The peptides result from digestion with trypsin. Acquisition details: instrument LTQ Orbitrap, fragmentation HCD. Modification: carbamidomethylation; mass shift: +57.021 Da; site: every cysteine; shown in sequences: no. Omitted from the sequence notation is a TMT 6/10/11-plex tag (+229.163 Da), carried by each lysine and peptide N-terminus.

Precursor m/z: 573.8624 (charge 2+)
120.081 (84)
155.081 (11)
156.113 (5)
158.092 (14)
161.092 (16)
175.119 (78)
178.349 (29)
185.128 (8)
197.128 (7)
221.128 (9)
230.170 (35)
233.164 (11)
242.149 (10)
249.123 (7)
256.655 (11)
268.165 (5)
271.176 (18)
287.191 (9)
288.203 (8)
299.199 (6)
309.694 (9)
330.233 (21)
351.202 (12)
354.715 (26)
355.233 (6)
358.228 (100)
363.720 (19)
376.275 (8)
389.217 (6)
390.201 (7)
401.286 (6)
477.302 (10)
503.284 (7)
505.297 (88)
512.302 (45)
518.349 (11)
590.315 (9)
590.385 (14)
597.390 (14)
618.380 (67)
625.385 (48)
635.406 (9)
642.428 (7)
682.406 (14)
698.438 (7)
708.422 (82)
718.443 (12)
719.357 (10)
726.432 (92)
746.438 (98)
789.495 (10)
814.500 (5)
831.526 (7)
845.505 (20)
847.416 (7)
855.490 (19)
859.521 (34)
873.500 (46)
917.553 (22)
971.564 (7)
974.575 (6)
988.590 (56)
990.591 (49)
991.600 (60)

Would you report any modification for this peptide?
No.

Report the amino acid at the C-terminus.
Arginine (R)

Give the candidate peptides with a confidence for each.
- GAFIQLLR [0.99]

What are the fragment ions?
imm. F at 120.081; y1-NH3 at 158.092; y1 at 175.119; whole tag at 230.170; internal IQ at 242.149; y2-NH3 at 271.176; b1 at 287.191; y2 at 288.203; a2 at 330.233; internal IQL at 355.233; b2 at 358.228; internal FIQ at 389.217; y3 at 401.286; a3 at 477.302; b3 at 505.297; a4 at 590.385; b4 at 618.380; y5 at 642.428; a5 at 718.443; b5 at 746.438; y6 at 789.495; a6 at 831.526; b6 at 859.521

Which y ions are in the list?
y1, y2, y3, y5 and y6.

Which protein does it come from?
Nucleolar GTP-binding protein 2 (GNL2, Q13823, Homo sapiens), residues 292 to 299 (other genes whose proteins hold it: 1).

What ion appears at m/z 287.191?
The peak at m/z 287.191 is the ion b1, which here means the first residue (G), charge 1+.